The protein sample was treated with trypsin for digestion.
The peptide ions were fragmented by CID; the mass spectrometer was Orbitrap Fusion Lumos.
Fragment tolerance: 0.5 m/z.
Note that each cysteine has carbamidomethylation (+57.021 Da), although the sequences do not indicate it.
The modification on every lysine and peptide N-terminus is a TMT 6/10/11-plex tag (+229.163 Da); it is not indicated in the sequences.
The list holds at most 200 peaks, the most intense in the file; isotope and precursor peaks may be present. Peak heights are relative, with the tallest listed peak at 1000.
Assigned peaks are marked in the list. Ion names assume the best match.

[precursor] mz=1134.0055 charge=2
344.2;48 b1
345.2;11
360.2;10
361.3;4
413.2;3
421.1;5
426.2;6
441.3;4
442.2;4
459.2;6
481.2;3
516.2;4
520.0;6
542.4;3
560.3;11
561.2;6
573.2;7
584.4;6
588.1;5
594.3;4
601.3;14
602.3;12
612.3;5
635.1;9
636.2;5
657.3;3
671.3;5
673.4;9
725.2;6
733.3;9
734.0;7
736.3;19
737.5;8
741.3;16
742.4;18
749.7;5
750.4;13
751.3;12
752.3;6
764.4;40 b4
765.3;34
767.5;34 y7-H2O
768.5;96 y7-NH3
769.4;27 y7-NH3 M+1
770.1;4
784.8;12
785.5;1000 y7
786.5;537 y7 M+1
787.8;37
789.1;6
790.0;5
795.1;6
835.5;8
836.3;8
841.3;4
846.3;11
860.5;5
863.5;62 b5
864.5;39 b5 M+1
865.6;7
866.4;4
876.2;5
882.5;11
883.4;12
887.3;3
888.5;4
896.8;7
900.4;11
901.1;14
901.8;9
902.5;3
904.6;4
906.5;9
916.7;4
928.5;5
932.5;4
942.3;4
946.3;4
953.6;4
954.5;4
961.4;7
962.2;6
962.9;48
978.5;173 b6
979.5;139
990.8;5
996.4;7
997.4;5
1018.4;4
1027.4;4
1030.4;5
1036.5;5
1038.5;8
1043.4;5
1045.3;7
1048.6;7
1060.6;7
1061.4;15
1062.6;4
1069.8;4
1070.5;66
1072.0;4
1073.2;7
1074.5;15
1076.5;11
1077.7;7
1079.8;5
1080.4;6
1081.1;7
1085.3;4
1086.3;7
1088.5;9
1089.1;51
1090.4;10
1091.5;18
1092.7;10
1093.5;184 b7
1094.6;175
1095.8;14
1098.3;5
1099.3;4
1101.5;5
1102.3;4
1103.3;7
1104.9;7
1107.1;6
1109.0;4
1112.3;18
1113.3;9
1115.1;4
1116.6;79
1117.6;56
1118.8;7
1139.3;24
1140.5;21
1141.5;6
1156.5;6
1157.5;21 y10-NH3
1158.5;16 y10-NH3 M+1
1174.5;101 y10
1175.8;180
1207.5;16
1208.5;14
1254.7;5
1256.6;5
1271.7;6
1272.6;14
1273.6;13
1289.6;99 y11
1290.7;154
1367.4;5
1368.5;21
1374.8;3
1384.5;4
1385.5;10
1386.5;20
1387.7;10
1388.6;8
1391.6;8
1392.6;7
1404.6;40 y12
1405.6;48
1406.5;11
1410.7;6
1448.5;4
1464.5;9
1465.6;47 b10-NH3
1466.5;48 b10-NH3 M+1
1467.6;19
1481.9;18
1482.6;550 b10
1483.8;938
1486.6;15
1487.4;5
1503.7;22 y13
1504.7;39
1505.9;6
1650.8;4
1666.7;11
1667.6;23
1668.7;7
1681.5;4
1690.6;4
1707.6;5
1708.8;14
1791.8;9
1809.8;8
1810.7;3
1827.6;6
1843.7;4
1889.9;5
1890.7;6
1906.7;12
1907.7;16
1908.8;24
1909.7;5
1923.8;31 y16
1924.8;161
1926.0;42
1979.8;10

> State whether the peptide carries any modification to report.
No, there is none to report.

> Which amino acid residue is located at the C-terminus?
That is arginine (R).

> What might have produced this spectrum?
1. NPCYVDDNCDPQTVANR [0.99]

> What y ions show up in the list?
y7, y10, y11, y12, y13 and y16.